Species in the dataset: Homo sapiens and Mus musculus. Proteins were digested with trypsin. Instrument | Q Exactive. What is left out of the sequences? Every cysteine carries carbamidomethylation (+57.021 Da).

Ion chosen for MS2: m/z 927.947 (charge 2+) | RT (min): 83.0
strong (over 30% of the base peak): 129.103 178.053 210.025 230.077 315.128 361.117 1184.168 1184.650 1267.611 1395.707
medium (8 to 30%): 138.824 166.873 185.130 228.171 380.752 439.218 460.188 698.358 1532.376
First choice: DNMVKLNDGSQITYEK
Confidence: 0.90
PTMs: none
Formula: C78H127N21O29S
Calculated mass: 1853.8829 Da
Intensity explained: 44%
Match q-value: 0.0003
From protein: Apoptosis-inducing factor 1, mitochondrial (AIFM1, O95831)
Taxon: Homo sapiens
Precursor neutral mass: 1853.879 Da
Order not shown by the fragments: D1-N2, L6-T13, Y14-K16
Labelled peaks: y1-18 (129.103), b2 (230.077), b3 (361.117), y3 (439.218), b4 (460.188), y12^2 (698.358), y11 (1267.611), y12 (1395.707)